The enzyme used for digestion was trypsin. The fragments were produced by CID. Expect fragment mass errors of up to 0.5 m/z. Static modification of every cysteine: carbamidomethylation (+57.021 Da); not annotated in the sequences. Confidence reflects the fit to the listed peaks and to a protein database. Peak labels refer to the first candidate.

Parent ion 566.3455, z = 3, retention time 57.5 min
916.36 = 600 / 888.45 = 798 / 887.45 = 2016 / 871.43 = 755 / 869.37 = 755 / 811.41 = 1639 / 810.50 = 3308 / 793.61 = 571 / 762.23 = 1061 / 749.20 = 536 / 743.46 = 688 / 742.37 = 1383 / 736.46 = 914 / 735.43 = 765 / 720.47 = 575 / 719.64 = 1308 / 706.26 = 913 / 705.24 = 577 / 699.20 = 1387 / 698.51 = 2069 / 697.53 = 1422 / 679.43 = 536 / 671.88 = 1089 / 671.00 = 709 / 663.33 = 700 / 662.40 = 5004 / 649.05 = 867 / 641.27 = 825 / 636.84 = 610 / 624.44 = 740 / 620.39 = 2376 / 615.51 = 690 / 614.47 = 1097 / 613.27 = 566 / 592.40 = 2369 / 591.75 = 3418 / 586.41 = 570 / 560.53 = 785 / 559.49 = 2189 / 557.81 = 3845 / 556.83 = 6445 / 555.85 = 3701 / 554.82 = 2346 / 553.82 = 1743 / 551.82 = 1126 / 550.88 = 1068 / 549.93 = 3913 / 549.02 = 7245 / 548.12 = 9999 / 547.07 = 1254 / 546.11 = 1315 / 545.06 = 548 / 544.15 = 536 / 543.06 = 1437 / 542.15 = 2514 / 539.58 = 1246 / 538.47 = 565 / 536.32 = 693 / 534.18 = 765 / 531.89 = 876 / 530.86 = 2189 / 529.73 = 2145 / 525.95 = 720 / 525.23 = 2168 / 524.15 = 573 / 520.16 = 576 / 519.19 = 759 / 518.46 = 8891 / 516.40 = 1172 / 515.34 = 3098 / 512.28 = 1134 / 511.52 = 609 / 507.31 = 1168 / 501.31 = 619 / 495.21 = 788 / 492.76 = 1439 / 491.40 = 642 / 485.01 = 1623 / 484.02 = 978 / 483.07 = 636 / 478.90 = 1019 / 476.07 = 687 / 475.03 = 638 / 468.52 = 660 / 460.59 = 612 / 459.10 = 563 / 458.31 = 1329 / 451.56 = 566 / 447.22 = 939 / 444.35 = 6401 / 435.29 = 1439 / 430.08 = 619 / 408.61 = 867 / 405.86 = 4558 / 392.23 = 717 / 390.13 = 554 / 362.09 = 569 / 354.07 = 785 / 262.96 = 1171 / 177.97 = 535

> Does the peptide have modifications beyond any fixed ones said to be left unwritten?
The answer is no.

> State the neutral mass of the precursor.
Mass (neutral) 1696.015 Da, computed as (m/z − 1.00728) × 3.

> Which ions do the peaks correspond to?
- y4+, 458.31
- y5+, 515.34
- y6+, 614.47
- y8+, 810.50
- y8++, 405.86
- y11++, 518.46
- b6+, 662.40
- b9+, 887.45
- b9++, 444.35
- b10++, 492.76
- b12++, 591.75
- b13++, 620.39
- b14++, 649.05
- b7-NH3+, 742.37
- b9-H2O++, 435.29
- b16++ or y16-H2O++, 762.23
- y5+ isotope, 516.40
- b6+ isotope, 663.33
- b7-NH3+ isotope, 743.46
- y8+ isotope, 811.41
- b9+ isotope, 888.45

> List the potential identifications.
1. RPPPTIPGAPVVGGLLR | 99%

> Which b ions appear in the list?
b6, b9, b10, b12, b13 and b14.

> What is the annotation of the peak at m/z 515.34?
The peak at m/z 515.34 belongs to y5+, i.e. the last 5 residues (GGLLR), charge 1+.

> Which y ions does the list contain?
y4, y5, y6, y8 and y11.